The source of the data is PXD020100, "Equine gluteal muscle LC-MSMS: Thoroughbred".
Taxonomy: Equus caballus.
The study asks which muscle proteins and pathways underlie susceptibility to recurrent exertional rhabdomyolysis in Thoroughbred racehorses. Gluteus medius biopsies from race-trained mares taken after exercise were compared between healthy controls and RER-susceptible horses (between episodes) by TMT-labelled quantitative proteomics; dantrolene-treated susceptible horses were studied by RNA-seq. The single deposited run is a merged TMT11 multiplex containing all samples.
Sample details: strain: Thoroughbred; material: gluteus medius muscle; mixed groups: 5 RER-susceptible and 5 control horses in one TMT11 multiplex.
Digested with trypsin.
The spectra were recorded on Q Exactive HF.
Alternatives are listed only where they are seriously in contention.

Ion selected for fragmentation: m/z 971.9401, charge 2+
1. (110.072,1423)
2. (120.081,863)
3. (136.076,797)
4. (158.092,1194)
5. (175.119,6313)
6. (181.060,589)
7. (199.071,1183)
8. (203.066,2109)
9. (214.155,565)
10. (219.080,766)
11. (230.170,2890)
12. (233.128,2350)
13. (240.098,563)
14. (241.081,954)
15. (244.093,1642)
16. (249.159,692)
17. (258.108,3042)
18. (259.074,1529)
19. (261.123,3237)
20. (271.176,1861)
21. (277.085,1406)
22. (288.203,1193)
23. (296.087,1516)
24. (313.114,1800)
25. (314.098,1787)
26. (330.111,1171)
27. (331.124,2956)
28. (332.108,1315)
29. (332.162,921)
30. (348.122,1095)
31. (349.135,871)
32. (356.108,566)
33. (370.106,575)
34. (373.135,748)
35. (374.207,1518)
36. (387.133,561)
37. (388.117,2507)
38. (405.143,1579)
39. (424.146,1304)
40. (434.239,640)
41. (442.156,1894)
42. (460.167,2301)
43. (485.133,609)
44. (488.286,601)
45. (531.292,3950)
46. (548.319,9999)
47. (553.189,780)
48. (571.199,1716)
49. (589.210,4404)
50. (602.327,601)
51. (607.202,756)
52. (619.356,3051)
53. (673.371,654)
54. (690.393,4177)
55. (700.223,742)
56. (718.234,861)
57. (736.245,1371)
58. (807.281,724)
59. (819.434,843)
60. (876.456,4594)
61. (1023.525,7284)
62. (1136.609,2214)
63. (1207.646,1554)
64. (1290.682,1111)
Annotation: y1 at 175.119; y2 at 288.203; y4 at 548.319; y5 at 619.356; y6 at 690.393; y7 at 819.434; y8 at 876.456; y9 at 1023.525; y10 at 1136.609; y11 at 1207.646; b3 at 332.108; b4 at 460.167; b5 at 589.210; b6 at 736.245; b7 at 807.281; y1-NH3 at 158.092; y2-NH3 at 271.176; y3-NH3 at 434.239; y4-NH3 at 531.292; y5-NH3 at 602.327; y6-NH3 at 673.371; y12-CH4SO at 1290.682; b2-H2O at 199.071; b3-H2O at 314.098; b4-H2O at 442.156; b5-H2O at 571.199; b6-H2O at 718.234; SD internal at 203.066; M(ox)A internal at 219.080; PY-CO internal at 233.128; QE-H2O internal at 240.098; DQ internal at 244.093; QE internal at 258.108; EM(ox)-H2O internal at 259.074; PY internal at 261.123; EM(ox) internal at 277.085; SDQ-H2O internal at 313.114; EM(ox)A-H2O internal at 330.111; SDQ internal at 331.124; M(ox)AI internal at 332.162; EM(ox)A internal at 348.122; DQE internal at 373.135; PYL internal at 374.207; QEM(ox)-H2O internal at 387.133; QEM(ox) internal at 405.143; immonium F at 120.081; immonium Y at 136.076
Likeliest peptide: (ac)-SSDQEM(ox)AIFGEAAPYLR, 99%
Modified residues: acetylation on the N-terminus and oxidation on M6
Calculated monoisotopic mass: 1941.8778 Da
Measured neutral mass: 1941.866 Da
Residues the ladder does not order: S1-D3, P14-Y15